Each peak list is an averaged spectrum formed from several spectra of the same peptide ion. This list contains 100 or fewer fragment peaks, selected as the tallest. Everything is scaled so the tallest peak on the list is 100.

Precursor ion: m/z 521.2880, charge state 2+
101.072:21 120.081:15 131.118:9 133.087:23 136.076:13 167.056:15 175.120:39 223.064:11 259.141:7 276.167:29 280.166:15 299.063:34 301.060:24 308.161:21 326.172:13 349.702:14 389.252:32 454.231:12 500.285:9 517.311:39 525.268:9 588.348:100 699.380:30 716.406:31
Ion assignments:
175.120  y1 +R
276.167  y2 +T
389.252  y3 +L
517.311  y4 +Q
588.348  y5 +A
716.406  y6 +Q
326.172  b3 +Q(pyro)TL
454.231  b4 +Q
525.268  b5 +A
259.141  y2-NH3
500.285  y4-NH3
699.380  y6-NH3
349.702  y6-H2O²⁺
308.161  b3-H2O
101.072  Q immonium
Suggested sequence: Q(pyro)TLQAQLTR
Posterior probability: 99%
Mods: cyclisation to pyroglutamate on Q1
Molecular formula: C44H76N14O15
Calculated mass: 1040.5615 Da
Explained intensity: 72%
Cleavages seen: 6 of 8
Protein match: Ubiquinone biosynthesis accessory factor UbiK (ubiK, Q46868)
Position in protein: 35-43

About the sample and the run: The sample comes from Escherichia coli. Fragmentation | HCD.